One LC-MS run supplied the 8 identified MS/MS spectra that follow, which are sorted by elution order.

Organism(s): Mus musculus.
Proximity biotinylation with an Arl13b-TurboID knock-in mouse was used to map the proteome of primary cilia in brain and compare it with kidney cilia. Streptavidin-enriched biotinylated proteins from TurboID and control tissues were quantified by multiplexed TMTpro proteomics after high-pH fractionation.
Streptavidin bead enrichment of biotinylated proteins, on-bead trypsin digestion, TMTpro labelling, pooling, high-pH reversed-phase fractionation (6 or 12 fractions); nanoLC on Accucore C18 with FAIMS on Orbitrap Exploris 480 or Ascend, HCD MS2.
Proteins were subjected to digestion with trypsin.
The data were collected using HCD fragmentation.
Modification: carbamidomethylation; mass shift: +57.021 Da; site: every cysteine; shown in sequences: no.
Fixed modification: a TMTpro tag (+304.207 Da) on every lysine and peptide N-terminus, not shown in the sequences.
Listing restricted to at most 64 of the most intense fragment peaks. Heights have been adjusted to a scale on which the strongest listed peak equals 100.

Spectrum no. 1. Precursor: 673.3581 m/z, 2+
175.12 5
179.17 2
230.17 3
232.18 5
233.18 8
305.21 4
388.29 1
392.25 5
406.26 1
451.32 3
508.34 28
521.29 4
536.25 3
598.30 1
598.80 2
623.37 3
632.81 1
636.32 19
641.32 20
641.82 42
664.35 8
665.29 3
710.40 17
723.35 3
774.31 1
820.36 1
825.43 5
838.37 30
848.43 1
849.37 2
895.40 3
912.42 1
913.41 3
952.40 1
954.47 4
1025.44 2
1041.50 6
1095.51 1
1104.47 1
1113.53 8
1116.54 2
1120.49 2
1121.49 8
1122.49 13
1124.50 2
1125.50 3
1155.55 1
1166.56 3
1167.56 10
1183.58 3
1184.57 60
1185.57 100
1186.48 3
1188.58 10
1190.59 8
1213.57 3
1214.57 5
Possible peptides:
1. SEDSDGK, probability 0.99
Chemical formula: C43[13C]14H94N10[15N]4O22
Mass error: -0.1 ppm
Intensity explained: 28%
Backbone bonds with an ion: 6 of 6
Peak labels: 451.32 y1; 508.34 y2; 623.37 y3; 710.40 y4; 825.43 y5; 954.47 y6; 392.25 b1; 521.29 b2; 636.32 b3; 723.35 b4; 838.37 b5; 895.40 b6; 820.36 b5-H2O; 664.35 precursor-H2O^2+; 305.21 whole tag

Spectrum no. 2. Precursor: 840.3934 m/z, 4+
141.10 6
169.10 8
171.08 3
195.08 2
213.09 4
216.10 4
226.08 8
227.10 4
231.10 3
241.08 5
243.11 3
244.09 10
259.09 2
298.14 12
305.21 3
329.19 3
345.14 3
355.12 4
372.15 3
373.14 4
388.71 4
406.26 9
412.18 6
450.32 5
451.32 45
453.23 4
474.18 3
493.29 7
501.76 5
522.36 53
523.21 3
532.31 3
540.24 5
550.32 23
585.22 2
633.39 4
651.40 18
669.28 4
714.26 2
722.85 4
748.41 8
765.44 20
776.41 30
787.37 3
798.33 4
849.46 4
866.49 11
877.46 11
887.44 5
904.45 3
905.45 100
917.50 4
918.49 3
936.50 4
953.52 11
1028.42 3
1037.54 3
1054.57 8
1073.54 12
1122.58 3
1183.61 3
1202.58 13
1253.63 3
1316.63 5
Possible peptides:
1. TSGPEEPAENQEETENEETSTNEAK, probability 0.99
Chemical formula: C124[13C]14H218N32[15N]4O60
Mass error: -0.6 ppm
Intensity explained: 89%
Backbone bonds with an ion: 16 of 24
Peak labels: 451.32 y1; 522.36 y2; 651.40 y3; 765.44 y4; 866.49 y5; 953.52 y6; 1054.57 y7; 1183.61 y8; 406.26 b1; 493.29 b2; 550.32 b3; 776.41 b5; 905.45 b6; 1073.54 b8; 1202.58 b9; 1316.63 b10; 633.39 y3-H2O; 748.41 y4-NH3; 849.46 y5-NH3; 936.50 y6-NH3; 1037.54 y7-NH3; 532.31 b3-H2O; 887.44 b6-H2O; 877.46 a6; 141.10 int PA-CO; 169.10 int PA; 213.09 int ET-H2O; 216.10 int TN; 226.08 int EN-H2O; 227.10 int PE; 231.10 int ET; 241.08 int EE-H2O; 243.11 int NQ; 244.09 int EN; 259.09 int EE; 298.14 int EPA; 345.14 int TEN; 355.12 int ENE-H2O; 372.15 int ENQ; 373.14 int ENE; 412.18 int PAEN; 474.18 int ETEN; 540.24 int PAENQ; 669.28 int PAENQE; 305.21 whole tag

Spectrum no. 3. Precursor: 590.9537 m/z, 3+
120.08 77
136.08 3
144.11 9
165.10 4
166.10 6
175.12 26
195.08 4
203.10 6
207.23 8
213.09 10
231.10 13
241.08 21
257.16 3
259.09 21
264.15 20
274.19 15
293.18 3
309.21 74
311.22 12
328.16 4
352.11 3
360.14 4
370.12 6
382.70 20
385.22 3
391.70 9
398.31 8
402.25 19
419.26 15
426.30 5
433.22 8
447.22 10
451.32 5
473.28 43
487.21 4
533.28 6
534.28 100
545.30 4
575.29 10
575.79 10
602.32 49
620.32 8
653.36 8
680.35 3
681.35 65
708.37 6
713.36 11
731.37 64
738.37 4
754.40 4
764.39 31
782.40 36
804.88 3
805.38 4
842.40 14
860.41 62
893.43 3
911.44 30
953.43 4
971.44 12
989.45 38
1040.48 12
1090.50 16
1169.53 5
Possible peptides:
1. NDFTEEEEAQVR, probability 0.99
Chemical formula: C68[13C]7H116N18[15N]2O29
Mass error: +0.0 ppm
Intensity explained: 74%
Backbone bonds with an ion: 11 of 11
Peak labels: 175.12 y1; 274.19 y2; 402.25 y3; 473.28 y4; 602.32 y5; 731.37 y6; 860.41 y7; 989.45 y8; 1090.50 y9; 419.26 b1; 534.28 b2; 681.35 b3; 782.40 b4; 911.44 b5; 1040.48 b6; 1169.53 b7; 257.16 y2-NH3; 385.22 y3-NH3; 713.36 y6-H2O; 842.40 y7-H2O; 971.44 y8-H2O; 764.39 b4-H2O; 893.43 b5-H2O; 653.36 a3; 754.40 a4; 203.10 int TE-CO; 213.09 int TE-H2O; 231.10 int TE; 241.08 int EE-H2O; 259.09 int EE; 360.14 int TEE; 120.08 immonium F

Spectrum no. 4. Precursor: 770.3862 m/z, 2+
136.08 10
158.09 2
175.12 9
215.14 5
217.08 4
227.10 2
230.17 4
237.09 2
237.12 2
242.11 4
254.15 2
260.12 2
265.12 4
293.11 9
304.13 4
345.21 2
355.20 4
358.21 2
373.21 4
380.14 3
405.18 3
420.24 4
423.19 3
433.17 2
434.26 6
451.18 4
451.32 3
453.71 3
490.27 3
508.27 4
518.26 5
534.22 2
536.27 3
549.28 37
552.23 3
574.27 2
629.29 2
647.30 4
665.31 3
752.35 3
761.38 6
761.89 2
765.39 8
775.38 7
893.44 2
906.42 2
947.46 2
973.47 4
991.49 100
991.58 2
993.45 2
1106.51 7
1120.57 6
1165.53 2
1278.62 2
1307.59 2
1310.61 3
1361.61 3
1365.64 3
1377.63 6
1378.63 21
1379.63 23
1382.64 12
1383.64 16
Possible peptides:
1. EDPEMSTALSR, probability 0.99
Chemical formula: C57[13C]7H107N15[15N]2O24S
Mass error: +0.5 ppm
Intensity explained: 49%
Backbone bonds with an ion: 8 of 10
Peak labels: 175.12 y1; 765.39 y7; 991.49 y9; 1106.51 y10; 434.26 b1; 549.28 b2; 775.38 b4; 906.42 b5; 993.45 b6; 1165.53 b8; 1278.62 b9; 158.09 y1-NH3; 358.21 y3-NH3; 973.47 y9-H2O; 761.38 precursor-H2O^2+; 227.10 int PE; 242.11 int STA-H2O; 260.12 int STA; 373.21 int STAL

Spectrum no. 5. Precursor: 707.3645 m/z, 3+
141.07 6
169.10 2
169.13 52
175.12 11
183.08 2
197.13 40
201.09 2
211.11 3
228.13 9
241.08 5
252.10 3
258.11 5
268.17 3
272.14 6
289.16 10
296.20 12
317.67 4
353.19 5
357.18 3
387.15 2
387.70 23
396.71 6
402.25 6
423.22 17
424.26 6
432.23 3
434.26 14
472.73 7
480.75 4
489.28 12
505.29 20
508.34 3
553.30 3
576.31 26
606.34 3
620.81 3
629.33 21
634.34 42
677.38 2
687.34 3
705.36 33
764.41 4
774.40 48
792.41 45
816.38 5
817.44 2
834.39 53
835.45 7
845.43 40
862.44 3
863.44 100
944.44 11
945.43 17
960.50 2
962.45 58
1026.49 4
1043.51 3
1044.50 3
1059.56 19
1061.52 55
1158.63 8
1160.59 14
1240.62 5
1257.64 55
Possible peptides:
1. EAEASAPVVQEESSINR, probability 0.99
Chemical formula: C82[13C]7H147N23[15N]2O34
Mass error: -0.1 ppm
Intensity explained: 91%
Backbone bonds with an ion: 15 of 16
Peak labels: 175.12 y1; 289.16 y2; 402.25 y3; 489.28 y4; 576.31 y5; 705.36 y6; 834.39 y7; 962.45 y8; 1061.52 y9; 1160.59 y10; 1257.64 y11; 629.33 y11^2+; 434.26 b1; 505.29 b2; 634.34 b3; 792.41 b5; 863.44 b6; 960.50 b7; 1059.56 b8; 1158.63 b9; 272.14 y2-NH3; 687.34 y6-H2O; 816.38 y7-H2O; 944.44 y8-H2O; 945.43 y8-NH3; 472.73 y8-H2O^2+; 1043.51 y9-H2O; 1044.50 y9-NH3; 1240.62 y11-NH3; 620.81 y11-NH3^2+; 774.40 b5-H2O; 845.43 b6-H2O; 606.34 a3; 764.41 a5; 835.45 a6; 169.10 int AP; 169.13 int PV-CO; 183.08 int AE-H2O; 197.13 int PV; 201.09 int AE; 228.13 int VQ; 258.11 int QE; 268.17 int APV; 296.20 int PVV; 357.18 int VQE; 387.15 int QEE; 424.26 int PVVQ; 553.30 int PVVQE

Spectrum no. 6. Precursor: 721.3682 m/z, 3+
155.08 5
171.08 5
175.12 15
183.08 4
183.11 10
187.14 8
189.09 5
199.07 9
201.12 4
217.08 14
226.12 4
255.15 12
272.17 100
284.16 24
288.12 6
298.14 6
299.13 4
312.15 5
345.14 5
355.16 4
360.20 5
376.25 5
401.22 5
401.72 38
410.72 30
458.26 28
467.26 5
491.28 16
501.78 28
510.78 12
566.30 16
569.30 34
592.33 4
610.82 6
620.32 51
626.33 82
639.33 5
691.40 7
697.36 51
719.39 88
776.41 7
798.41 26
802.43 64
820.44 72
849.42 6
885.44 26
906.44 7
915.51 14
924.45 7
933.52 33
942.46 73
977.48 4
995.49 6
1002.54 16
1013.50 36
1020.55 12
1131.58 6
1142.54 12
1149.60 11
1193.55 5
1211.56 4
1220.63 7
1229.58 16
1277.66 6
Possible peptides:
1. ADEVTLSEAGSTAGPAEPR, probability 0.99
Chemical formula: C84[13C]7H149N23[15N]2O35
Mass error: +0.2 ppm
Intensity explained: 80%
Backbone bonds with an ion: 17 of 18
Peak labels: 175.12 y1; 272.17 y2; 401.22 y3; 569.30 y5; 626.33 y6; 697.36 y7; 798.41 y8; 885.44 y9; 942.46 y10; 1013.50 y11; 1142.54 y12; 1229.58 y13; 376.25 b1; 491.28 b2; 620.32 b3; 719.39 b4; 820.44 b5; 933.52 b6; 1020.55 b7; 1149.60 b8; 1220.63 b9; 1277.66 b10; 255.15 y2-NH3; 924.45 y10-H2O; 995.49 y11-H2O; 1211.56 y13-H2O; 802.43 b5-H2O; 915.51 b6-H2O; 1002.54 b7-H2O; 1131.58 b8-H2O; 592.33 a3; 691.40 a4; 155.08 int GP; 171.08 int ST-H2O; 183.11 int VT-H2O; 189.09 int ST; 199.07 int SE-H2O; 201.12 int VT; 217.08 int SE; 226.12 int AGP; 288.12 int SEA; 298.14 int PAE; 345.14 int SEAG; 355.16 int GPAE

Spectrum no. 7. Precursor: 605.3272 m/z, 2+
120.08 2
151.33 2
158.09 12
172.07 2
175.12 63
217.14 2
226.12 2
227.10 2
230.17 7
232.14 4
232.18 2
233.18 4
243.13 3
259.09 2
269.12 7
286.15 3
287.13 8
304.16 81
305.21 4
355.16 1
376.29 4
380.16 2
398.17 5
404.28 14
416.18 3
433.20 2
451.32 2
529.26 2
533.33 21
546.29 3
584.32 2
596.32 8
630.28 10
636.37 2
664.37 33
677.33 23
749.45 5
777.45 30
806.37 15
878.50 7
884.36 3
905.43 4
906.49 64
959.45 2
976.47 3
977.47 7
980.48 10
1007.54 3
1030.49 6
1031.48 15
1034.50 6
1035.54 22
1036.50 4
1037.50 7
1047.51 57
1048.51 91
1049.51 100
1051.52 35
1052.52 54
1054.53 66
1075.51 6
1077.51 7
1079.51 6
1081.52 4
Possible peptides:
1. VEMLEER, probability 0.99
Chemical formula: C45[13C]7H89N11[15N]2O17S
Mass error: +0.2 ppm
Intensity explained: 44%
Backbone bonds with an ion: 6 of 6
Peak labels: 175.12 y1; 304.16 y2; 433.20 y3; 546.29 y4; 677.33 y5; 806.37 y6; 404.28 b1; 533.33 b2; 664.37 b3; 777.45 b4; 906.49 b5; 1035.54 b6; 158.09 y1-NH3; 286.15 y2-H2O; 287.13 y2-NH3; 416.18 y3-NH3; 529.26 y4-NH3; 376.29 a1; 636.37 a3; 749.45 a4; 878.50 a5; 1007.54 a6; 596.32 precursor-H2O^2+; 243.13 int LE; 259.09 int EE; 305.21 whole tag

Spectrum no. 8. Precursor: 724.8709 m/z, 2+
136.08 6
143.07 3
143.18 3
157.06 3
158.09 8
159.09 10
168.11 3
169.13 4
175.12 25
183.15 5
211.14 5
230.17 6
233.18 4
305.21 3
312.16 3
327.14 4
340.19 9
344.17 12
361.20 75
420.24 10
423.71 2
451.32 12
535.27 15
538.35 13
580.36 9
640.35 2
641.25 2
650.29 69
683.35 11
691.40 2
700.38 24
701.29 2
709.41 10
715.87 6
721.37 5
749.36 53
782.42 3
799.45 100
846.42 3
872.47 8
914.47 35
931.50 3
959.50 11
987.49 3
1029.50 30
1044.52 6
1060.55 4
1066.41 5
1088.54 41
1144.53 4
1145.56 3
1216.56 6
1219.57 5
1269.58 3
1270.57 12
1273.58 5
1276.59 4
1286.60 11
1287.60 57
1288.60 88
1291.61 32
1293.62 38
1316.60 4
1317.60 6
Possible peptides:
1. DDDVPLEWR, probability 0.99
Chemical formula: C58[13C]7H98N14[15N]2O21
Mass error: +0.3 ppm
Intensity explained: 60%
Backbone bonds with an ion: 8 of 8
Peak labels: 175.12 y1; 361.20 y2; 700.38 y5; 799.45 y6; 914.47 y7; 1029.50 y8; 420.24 b1; 535.27 b2; 650.29 b3; 749.36 b4; 846.42 b5; 959.50 b6; 1088.54 b7; 158.09 y1-NH3; 344.17 y2-NH3; 683.35 y5-NH3; 782.42 y6-NH3; 721.37 a4; 931.50 a6; 1060.55 a7; 715.87 precursor-H2O^2+; 183.15 int PL-CO; 211.14 int PL; 312.16 int DVP; 340.19 int PLE; 159.09 immonium W; 305.21 whole tag